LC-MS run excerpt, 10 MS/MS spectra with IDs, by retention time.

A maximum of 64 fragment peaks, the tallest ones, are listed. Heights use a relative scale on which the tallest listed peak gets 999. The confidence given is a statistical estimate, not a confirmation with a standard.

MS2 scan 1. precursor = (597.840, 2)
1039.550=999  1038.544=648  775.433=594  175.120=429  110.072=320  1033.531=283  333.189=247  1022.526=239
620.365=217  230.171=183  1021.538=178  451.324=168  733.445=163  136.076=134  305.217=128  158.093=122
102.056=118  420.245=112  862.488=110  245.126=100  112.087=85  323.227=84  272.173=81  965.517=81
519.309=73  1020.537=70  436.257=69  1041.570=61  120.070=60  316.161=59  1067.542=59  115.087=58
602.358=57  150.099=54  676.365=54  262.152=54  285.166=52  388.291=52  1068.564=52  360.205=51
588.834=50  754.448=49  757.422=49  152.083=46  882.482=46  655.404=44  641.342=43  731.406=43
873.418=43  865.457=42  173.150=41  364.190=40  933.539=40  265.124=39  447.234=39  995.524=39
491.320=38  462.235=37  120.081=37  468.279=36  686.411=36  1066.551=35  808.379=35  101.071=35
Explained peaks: 102.056 is imm(E); 112.087 is imm(R-NH3); 158.093 is y(1)-NH3; 175.120 is y(1); 245.126 is y(2)-NH3; 262.152 is y(2); 305.217 is tag ion; 316.161 is y(3)-NH3; 333.189 is y(3); 420.245 is b(1); 462.235 is y(4); 491.320 is a(2); 519.309 is b(2); 588.834 is precursor-H2O^2; 602.358 is b(3)-H2O; 620.365 is b(3); 676.365 is y(6); 733.445 is b(4); 757.422 is y(7)-H2O; 775.433 is y(7); 862.488 is b(5); 933.539 is b(6)
Peptide candidates:
- (tmtpro)-DVTLEASR	99%

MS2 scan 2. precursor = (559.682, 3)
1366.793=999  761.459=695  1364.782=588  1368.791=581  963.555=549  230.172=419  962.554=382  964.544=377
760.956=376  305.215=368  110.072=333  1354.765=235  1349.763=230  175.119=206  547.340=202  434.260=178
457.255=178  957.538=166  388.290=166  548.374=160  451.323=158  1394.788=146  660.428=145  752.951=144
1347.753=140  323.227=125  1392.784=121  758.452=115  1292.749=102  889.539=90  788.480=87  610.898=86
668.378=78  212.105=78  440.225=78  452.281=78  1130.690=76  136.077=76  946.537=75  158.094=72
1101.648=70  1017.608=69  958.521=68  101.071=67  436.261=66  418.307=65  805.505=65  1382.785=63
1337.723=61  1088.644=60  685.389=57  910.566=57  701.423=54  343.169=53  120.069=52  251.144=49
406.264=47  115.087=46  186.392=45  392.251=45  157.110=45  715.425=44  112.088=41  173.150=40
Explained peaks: 101.071 is imm(Q); 112.088 is imm(R-NH3); 157.110 is y(1)-H2O; 158.094 is y(1)-NH3; 175.119 is y(1); 305.215 is tag ion; 343.169 is y(3)-NH3; 406.264 is a(1); 434.260 is b(1); 440.225 is y(4)-NH3; 457.255 is y(4); 547.340 is b(2); 610.898 is b(5)^2; 660.428 is b(3); 788.480 is b(4); 889.539 is y(5); 1017.608 is y(6); 1130.690 is y(7)
Peptide candidates:
- (tmtpro)-ELLQK(tmtpro)PNAR	90%

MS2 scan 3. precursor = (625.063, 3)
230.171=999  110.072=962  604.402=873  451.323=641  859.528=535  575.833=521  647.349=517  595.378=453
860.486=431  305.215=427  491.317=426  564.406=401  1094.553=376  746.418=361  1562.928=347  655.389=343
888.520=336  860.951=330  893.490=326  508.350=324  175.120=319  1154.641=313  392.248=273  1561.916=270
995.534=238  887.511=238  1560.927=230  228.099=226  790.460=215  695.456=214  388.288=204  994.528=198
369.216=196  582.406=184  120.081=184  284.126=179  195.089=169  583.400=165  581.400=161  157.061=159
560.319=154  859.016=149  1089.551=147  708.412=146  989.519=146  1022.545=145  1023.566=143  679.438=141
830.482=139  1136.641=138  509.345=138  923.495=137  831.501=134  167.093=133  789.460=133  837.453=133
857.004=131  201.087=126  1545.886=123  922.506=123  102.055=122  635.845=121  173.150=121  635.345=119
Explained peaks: 102.055 is imm(E); 305.215 is tag ion; 451.323 is y(1); 560.319 is y(7)-NH3^2; 564.406 is y(2); 655.389 is b(6)^2; 679.438 is y(3); 790.460 is y(4)-H2O; 922.506 is y(5); 1023.566 is y(6); 1136.641 is y(7)
Peptide candidates:
- (tmtpro)-K(tmtpro)LTNEDIK(tmtpro)	90%
Likely also present: (tmtpro)-SVLPEGPVGHSGK(tmtpro) [z=3] - 491.317 is b(2); 595.378 is y(3); 604.402 is b(3); 789.460 is y(5); 888.520 is y(6)

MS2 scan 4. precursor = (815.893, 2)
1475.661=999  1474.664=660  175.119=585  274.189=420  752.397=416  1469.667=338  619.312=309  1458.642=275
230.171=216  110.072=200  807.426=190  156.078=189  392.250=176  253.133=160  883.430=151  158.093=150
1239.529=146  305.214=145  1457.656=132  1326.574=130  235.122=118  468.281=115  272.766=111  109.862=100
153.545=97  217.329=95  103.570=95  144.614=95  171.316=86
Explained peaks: 158.093 is y(1)-NH3; 175.119 is y(1); 274.189 is y(2); 305.214 is tag ion; 392.250 is b(1); 619.312 is y(5); 752.397 is b(5); 883.430 is b(6); 1239.529 is y(11)
Peptide candidates:
- (tmtpro)-SSMAAMESEEVR	99%

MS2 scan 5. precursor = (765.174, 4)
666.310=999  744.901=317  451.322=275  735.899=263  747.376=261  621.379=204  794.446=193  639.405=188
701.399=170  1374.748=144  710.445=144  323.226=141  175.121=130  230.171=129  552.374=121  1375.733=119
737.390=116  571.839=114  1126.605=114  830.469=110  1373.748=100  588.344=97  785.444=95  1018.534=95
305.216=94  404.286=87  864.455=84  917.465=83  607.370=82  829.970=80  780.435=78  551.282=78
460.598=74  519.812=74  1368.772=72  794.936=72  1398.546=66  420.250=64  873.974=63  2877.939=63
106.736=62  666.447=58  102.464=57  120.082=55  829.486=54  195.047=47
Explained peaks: 305.216 is tag ion; 451.322 is y(1); 519.812 is b(5)-NH3^2; 552.374 is y(2); 571.839 is b(6)^2; 621.379 is b(7)^2; 639.405 is y(3); 701.399 is b(8)^2; 710.445 is y(4); 735.899 is y(12)^2; 744.901 is b(9)^2; 785.444 is y(13)^2; 794.446 is b(10)^2; 829.970 is b(11)^2; 830.469 is b(11)^2+i; 864.455 is b(12)-H2O^2
Peptide candidates:
- (tmtpro)-K(tmtpro)GSSSSVC(cam)SVASSSDISLASTK(tmtpro)	90%

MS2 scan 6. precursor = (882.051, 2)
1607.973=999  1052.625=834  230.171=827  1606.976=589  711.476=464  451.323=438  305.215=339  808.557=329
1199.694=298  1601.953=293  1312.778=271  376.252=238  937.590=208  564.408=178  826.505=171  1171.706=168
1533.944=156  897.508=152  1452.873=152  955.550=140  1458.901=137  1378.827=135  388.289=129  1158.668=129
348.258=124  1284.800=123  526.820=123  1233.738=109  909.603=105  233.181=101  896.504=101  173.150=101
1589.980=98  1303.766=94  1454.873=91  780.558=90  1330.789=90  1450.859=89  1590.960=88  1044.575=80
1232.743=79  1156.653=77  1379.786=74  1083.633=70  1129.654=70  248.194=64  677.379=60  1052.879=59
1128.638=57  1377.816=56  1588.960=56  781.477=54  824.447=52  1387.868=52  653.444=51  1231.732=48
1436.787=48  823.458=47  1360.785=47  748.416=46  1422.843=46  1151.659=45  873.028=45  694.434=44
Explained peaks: 305.215 is tag ion; 348.258 is a(1); 376.252 is b(1); 451.323 is y(1); 526.820 is b(4)^2; 564.408 is y(2); 677.379 is int K(tmtpro)ED; 694.434 is y(6)^2; 711.476 is y(3); 780.558 is a(2); 808.557 is b(2); 824.447 is int K(tmtpro)EDF; 826.505 is y(4); 873.028 is precursor-H2O^2; 909.603 is a(3); 937.590 is b(3); 955.550 is y(5); 1052.625 is b(4); 1171.706 is a(5); 1199.694 is b(5); 1312.778 is b(6); 1387.868 is y(6)
Peptide candidates:
- (tmtpro)-AK(tmtpro)EDFLK(tmtpro)	99%

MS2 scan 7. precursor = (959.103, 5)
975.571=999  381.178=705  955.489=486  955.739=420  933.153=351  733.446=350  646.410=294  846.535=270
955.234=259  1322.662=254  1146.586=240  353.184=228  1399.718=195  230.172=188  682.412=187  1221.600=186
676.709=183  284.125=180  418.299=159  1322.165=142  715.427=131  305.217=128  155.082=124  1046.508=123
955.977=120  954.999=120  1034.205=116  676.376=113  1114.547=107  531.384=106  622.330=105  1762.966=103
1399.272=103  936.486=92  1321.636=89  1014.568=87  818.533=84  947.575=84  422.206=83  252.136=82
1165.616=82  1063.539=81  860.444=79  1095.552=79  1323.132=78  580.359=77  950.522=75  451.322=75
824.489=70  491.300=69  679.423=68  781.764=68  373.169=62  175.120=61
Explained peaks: 252.136 is int PPG; 284.125 is int PGE; 305.217 is tag ion; 381.178 is int EPPG; 418.299 is b(1); 451.322 is y(1); 531.384 is b(2); 646.410 is b(3); 676.376 is y(14)^3; 676.709 is y(14)^3+i; 682.412 is y(4); 715.427 is b(4)-H2O; 733.446 is b(4); 818.533 is a(5); 846.535 is b(5); 933.153 is y(21)^3; 947.575 is a(6); 955.489 is y(7); 975.571 is b(6); 1399.718 is b(35)^3
Peptide candidates:
- (tmtpro)-LLDSLEPPGEPGPSTSIPENDTVDGREEK(tmtpro)PAASDSSGK(tmtpro)	90%

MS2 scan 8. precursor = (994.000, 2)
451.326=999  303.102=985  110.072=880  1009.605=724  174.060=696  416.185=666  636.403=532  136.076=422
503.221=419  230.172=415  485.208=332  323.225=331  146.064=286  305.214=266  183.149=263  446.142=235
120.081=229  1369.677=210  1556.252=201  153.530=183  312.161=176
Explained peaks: 136.076 is imm(Y); 146.064 is a(1); 174.060 is b(1); 303.102 is b(2); 305.214 is tag ion; 416.185 is b(3); 451.326 is y(1); 485.208 is b(4)-H2O; 503.221 is b(4); 636.403 is y(3); 1009.605 is y(6)
Peptide candidates:
- (ac)-MELSC(cam)SEVPLYGQK(tmtpro)	99%

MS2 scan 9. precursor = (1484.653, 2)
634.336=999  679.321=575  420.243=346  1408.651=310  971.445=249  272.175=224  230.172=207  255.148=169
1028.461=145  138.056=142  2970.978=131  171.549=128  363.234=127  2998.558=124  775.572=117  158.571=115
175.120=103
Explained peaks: 175.120 is y(1); 255.148 is y(2)-NH3; 272.175 is y(2); 420.243 is b(1); 634.336 is y(5); 679.321 is b(4); 971.445 is b(6); 1028.461 is b(7); 1408.651 is y(13)
Peptide candidates:
- (tmtpro)-DGSDYEGWC(cam)WPGSASYPDFTNPR	90%

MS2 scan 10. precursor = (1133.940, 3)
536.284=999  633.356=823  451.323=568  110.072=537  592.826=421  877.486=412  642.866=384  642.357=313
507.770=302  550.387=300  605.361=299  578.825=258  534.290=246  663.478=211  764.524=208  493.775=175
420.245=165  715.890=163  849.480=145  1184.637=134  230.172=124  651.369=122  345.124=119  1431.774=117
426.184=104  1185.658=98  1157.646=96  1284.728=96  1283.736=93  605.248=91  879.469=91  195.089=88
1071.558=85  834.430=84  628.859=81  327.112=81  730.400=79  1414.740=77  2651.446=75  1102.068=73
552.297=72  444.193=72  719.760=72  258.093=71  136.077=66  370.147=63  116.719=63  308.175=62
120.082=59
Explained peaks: 110.072 is imm(H); 120.082 is imm(F); 136.077 is imm(Y); 195.089 is int HG; 258.093 is int PC(cam); 308.175 is int HGL; 327.112 is int PC(cam)S-H2O; 345.124 is int PC(cam)S; 420.245 is b(1); 444.193 is int PC(cam)SV; 451.323 is y(1); 507.770 is b(6)^2; 534.290 is b(2); 536.284 is b(7)^2; 550.387 is y(2); 552.297 is int PFHGL; 578.825 is y(7)^2; 592.826 is b(8)^2; 605.361 is a(3); 633.356 is b(3); 642.357 is b(9)^2; 663.478 is y(3); 715.890 is b(10)^2; 730.400 is b(4); 764.524 is y(4); 849.480 is a(5); 877.486 is b(5); 1071.558 is b(7); 1184.637 is b(8)
Peptide candidates:
- (tmtpro)-DNVPFHGLVFPC(cam)SVLGAEDNYTLVK(tmtpro)	99%

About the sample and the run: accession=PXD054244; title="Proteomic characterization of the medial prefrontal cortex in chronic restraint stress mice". The sample was obtained from Mus musculus. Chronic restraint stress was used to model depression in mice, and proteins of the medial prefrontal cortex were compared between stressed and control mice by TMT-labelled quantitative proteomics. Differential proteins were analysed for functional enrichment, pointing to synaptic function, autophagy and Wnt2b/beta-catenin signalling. Experimental condition: material: medial prefrontal cortex. The digestion used trypsin. MS instrument: Orbitrap Fusion Lumos.